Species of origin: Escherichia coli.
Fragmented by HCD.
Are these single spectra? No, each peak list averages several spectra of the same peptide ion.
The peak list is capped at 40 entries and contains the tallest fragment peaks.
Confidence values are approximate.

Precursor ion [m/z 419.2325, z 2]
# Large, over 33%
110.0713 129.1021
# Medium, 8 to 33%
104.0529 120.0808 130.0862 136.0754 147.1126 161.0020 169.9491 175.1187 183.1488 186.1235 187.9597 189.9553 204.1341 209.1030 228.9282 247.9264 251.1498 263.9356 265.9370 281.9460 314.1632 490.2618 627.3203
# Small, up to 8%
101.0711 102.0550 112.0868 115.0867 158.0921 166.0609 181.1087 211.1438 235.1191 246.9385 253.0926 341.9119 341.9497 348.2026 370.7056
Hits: {"PLHASGAGK": "99%"}
Modifications: none
Elemental formula: C36H60N12O11
Intensity explained: 56%
Bond coverage: 5 of 8
Source protein: HTH-type transcriptional repressor AllR (allR, P0ACN4)
Residues: 150-158
Peaks accounted for: 110.0713 is imm. H | 129.1021 is y1-H2O | 147.1126 is y1 | 130.0862 is y1-NH3 | 183.1488 is a2 | 314.1632 is y7 2+ | 204.1341 is y2 | 490.2618 is y6 | 209.1030 is HA internal | 186.1235 is y2-H2O | 627.3203 is y7 | 251.1498 is LH internal | 211.1438 is b2 | 370.7056 is y8 2+ | 348.2026 is b3 | 181.1087 is HA-CO internal